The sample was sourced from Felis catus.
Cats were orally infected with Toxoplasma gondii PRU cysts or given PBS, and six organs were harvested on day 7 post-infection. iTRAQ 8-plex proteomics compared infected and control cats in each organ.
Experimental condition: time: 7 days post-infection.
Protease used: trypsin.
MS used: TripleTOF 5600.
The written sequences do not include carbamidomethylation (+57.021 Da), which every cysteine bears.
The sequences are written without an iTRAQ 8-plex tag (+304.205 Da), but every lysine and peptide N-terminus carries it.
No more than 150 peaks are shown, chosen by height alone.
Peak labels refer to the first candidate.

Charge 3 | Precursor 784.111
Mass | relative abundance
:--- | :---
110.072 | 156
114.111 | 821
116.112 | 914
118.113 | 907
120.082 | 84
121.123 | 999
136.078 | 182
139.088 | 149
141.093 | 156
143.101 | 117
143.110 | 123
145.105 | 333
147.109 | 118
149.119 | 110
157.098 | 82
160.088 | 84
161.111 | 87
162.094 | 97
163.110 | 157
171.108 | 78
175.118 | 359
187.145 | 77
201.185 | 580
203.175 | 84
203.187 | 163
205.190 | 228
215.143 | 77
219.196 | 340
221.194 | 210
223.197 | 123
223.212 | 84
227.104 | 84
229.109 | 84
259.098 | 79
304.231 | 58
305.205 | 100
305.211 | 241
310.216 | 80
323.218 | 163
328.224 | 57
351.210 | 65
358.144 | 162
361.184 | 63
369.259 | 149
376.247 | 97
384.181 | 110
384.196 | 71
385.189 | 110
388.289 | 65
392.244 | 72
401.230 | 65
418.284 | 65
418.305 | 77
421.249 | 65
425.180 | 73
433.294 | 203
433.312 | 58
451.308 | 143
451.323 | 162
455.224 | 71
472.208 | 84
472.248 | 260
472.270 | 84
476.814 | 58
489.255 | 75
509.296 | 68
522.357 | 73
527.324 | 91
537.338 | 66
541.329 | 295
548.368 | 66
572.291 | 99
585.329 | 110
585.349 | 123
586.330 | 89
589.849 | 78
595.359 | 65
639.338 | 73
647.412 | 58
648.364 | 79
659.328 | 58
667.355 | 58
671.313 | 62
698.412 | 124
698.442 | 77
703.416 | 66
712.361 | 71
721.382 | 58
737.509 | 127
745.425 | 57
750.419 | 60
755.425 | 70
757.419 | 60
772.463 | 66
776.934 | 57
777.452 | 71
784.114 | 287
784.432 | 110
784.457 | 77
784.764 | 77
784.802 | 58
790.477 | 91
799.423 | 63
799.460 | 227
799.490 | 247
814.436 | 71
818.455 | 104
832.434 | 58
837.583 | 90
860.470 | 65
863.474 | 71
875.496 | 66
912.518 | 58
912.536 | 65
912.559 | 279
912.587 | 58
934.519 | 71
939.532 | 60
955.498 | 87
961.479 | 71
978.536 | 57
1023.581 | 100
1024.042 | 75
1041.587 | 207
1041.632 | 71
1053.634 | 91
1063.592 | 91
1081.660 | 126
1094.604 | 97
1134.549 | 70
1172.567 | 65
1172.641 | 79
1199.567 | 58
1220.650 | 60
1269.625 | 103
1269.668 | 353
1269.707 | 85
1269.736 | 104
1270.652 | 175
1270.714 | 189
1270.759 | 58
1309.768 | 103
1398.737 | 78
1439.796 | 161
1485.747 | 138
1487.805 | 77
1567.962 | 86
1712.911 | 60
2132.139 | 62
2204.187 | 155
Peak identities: 175.12 is y1 +R, 472.25 is y4 +APE, 585.33 is y5 +L, 698.41 is y6 +L, 799.46 is y7 +T, 912.56 is y8 +I, 1041.59 is y9 +E, 1172.64 is y10 +M, 1269.67 is y11 +P, 1398.74 is y12 +E, 1485.75 is y13 +S, 737.51 is b1 +K, 369.26 is b1²⁺, 433.29 is b2²⁺ +Q, 1081.66 is b4 +SE, 541.33 is b4²⁺, 589.85 is b5²⁺ +P, 384.18 is y3-NH3, 455.22 is y4-NH3, 1023.58 is y9-H2O, 818.46 is b9-NH3²⁺, 837.58 is a2, 784.11 is prec³⁺, 328.22 is internal ITL, 358.14 is internal EPM, 305.21 is cleaved tag, 114.11 is reporter ion, 116.11 is reporter ion, 118.11 is reporter ion
Candidate sequences:
#1 KQSEPMEITLLAPER, secure, 99%
Molecular formula: C89[13C]14H176N26[15N]2O31S
Calculated mass: 2349.3187 Da
Backbone bonds with an ion: 12 of 14
Species: Felis catus
Measured neutral mass: 2349.311 Da
Residues whose order the peaks leave open: A12-E14